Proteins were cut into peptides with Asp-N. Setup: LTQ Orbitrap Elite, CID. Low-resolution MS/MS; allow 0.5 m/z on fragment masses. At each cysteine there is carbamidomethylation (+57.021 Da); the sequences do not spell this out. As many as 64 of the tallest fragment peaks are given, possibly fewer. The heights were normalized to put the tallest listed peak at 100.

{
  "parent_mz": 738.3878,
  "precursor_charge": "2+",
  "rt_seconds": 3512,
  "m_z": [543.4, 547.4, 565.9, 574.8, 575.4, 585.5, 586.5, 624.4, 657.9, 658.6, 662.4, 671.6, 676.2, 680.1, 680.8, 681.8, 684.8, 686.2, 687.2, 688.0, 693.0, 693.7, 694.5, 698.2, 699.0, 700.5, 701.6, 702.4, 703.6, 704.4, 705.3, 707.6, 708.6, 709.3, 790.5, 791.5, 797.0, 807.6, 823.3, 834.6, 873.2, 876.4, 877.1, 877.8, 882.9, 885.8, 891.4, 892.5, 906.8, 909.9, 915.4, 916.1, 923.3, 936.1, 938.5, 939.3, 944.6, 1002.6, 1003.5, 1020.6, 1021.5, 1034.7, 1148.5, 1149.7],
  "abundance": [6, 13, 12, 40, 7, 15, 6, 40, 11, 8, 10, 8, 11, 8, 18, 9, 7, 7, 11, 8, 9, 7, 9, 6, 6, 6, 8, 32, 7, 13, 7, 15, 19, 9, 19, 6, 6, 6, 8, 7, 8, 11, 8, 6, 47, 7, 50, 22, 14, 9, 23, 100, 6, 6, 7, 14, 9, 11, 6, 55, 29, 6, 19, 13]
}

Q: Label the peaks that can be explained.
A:
547.4	y5
790.5	y7
891.4	y8
1020.6	y9
1148.5	y10
574.8	y10(2+)
624.4	y11(2+)
585.5	b5
1002.6	y9-H2O
586.5	b5 M+1
791.5	y7 M+1
892.5	y8 M+1
1021.5	y9 M+1
1149.7	y10 M+1

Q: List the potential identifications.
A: {"DIVKETNERLSTA": "99%"}

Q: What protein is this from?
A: Tripeptidyl-peptidase 2 homolog (tpp2, Q9UT05), residues 1048 to 1060.

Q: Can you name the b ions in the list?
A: b5.